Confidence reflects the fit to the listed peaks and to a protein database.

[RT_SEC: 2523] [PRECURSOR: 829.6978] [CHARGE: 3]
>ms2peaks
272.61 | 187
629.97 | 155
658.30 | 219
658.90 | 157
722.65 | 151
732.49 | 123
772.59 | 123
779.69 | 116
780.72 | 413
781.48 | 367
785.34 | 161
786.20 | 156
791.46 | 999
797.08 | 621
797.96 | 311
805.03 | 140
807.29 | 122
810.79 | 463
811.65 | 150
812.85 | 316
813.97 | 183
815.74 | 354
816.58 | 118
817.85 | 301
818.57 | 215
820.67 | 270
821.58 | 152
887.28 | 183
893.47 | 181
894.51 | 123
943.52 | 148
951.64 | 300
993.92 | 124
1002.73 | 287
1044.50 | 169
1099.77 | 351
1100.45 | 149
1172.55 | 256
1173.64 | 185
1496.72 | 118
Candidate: VDGSNLEGGSQQGPST[Phospho]PPNTPDPR
Estimated confidence: 55%
Not ruled out: VDGSNLEGGSQQGPS[Phospho]TPPNTPDPR - 35%
Too few site-determining ions to place the modification firmly.
Source protein: Myozenin-2 (Myoz2, Q9JJW5)
Neutral mass: 2486.072 Da
Explained peaks for the leading candidate:
797.08  p-H3PO4^3+
1099.77  b22-H2O^2+ or y21-H2O^2+
951.64  y18^2+
1002.73  b20^2+
1172.55  b12
658.30  y12^2+
1173.64  b12 M+1
887.28  y17^2+
893.47  y8
1044.50  b11
629.97  y11^2+
722.65  y13^2+
894.51  y8 M+1
1496.72  b16-H3PO4

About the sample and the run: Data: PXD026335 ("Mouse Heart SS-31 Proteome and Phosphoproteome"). Material from Mus musculus was analysed. The sample: material: heart; extract: phosphopeptide enrichment (Fe-IMAC); method: LTQ Orbitrap Velos, CID ion trap MS/MS. The enzyme used for digestion was trypsin. These are CID spectra. Fragment m/z values are accurate only to about 0.5.